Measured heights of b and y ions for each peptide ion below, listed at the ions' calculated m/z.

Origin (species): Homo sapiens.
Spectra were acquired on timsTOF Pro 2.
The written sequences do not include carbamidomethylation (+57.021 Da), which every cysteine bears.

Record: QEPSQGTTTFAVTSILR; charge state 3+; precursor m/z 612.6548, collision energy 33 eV
{258.1085, 13} (b2)
{288.2030, 11} (y2)
{295.1870, 15} (y5 2+)
{401.2871, 5} (y3)
{442.1932, 5} (b4)
{453.7740, 10} (y8 2+)
{488.3191, 26} (y4)
{554.8217, 8} (y10 2+)
{570.2518, 14} (b5)
{589.3668, 72} (y5)
{627.2733, 14} (b6)
{688.4352, 100} (y6)
{728.3210, 5} (b7)
{759.4723, 61} (y7)
{789.9279, 12} (y15 2+)
{829.3687, 5} (b8)
{906.5407, 16} (y8)
{930.4163, 17} (b9)
{1007.5884, 6} (y9)
{1077.4847, 7} (b10)
{1108.6361, 7} (y10)
{1148.5219, 9} (b11)
{1266.7052, 8} (y12)
{1481.7958, 4} (y14)

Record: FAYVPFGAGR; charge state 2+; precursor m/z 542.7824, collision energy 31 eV
{360.1990, 26} (y4)
{382.1761, 43} (b3)
{481.2445, 22} (b4)
{507.2674, 27} (y5)
{604.3202, 100} (y6)
{703.3886, 46} (y7)
{782.3872, 22} (b7)
{866.4519, 26} (y8)
{910.4457, 32} (b9)
{937.4890, 23} (y9)

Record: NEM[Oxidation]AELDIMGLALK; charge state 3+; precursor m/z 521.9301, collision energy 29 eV
{316.6936, 89} (y6 2+)
{487.2912, 100} (y9 2+)
{591.2079, 73} (b5)
{632.3800, 84} (y6)
{745.4641, 66} (y7)
{819.3189, 50} (b7)
{973.5751, 63} (y9)

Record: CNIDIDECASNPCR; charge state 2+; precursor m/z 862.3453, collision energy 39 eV
{388.1649, 67} (b3)
{432.2024, 100} (y3)
{503.1919, 69} (b4)
{546.2453, 69} (y4)
{616.2759, 66} (b5)
{704.3145, 99} (y6)
{731.3029, 34} (b6)
{1108.4147, 98} (y9)
{1336.5256, 52} (y11)

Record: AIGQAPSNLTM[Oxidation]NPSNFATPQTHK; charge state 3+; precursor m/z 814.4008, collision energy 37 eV
{370.2085, 54} (b4)
{441.2456, 60} (b5)
{538.2984, 34} (b6)
{610.3307, 54} (y5)
{625.3304, 25} (b7)
{671.3309, 65} (y12 2+)
{711.3784, 33} (y6)
{782.4155, 100} (y7)
{908.9360, 62} (y16 2+)
{929.4839, 55} (y8)
{1000.9784, 32} (y18 2+)
{1036.4969, 61} (y19 2+)
{1043.5269, 14} (y9)
{1129.0370, 56} (y21 2+)

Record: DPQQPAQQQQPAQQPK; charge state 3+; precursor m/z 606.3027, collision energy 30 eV
{469.2041, 80} (b4)
{500.2827, 100} (y4)
{566.2569, 52} (b5)
{571.3198, 91} (y5)
{637.2940, 73} (b6)
{668.3726, 82} (y6)
{765.3526, 57} (b7)
{796.4312, 66} (y7)
{893.4112, 13} (b8)
{924.4897, 36} (y8)
{1021.4697, 48} (b9)

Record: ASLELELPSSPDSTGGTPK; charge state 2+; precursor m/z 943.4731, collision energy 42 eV
{401.2031, 39} (b4)
{514.2871, 82} (b5)
{560.3038, 51} (y6)
{643.3297, 100} (b6)
{647.3359, 35} (y7)
{756.4138, 60} (b7)
{853.4666, 47} (b8)
{859.4156, 45} (y9)
{946.4476, 46} (y10)
{1027.5306, 36} (b10)
{1033.4796, 39} (y11)
{1130.5323, 51} (y12)
{1243.6165, 17} (y13)
{1372.6591, 63} (y14)

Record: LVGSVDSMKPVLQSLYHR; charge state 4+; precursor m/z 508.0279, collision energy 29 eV
{475.2412, 82} (y3)
{556.8142, 100} (y9 2+)
{588.3253, 79} (y4)
{620.8617, 66} (y10 2+)
{675.3573, 97} (y5)
{729.8979, 92} (y12 2+)
{787.4114, 87} (y13 2+)
{803.4159, 73} (y6)
{836.9456, 58} (y14 2+)
{908.9724, 69} (y16 2+)
{916.4999, 62} (y7)
{1014.5289, 60} (b10)
{1112.6211, 65} (y9)
{1113.5973, 31} (b11)

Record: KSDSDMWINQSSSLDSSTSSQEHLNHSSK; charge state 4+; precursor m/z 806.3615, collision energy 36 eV
{458.2358, 92} (y4)
{533.2202, 50} (b5)
{572.2787, 94} (y5)
{603.2664, 95} (b10 2+)
{646.7824, 77} (b11 2+)
{664.2607, 33} (b6)
{677.8209, 100} (y12 2+)
{822.3665, 70} (y15 2+)
{822.4217, 47} (y7)
{850.3400, 35} (b7)
{878.9084, 79} (y16 2+)
{922.4245, 96} (y17 2+)
{963.4241, 30} (b8)
{965.9405, 70} (y18 2+)
{1077.4669, 72} (b9)
{1205.5255, 46} (b10)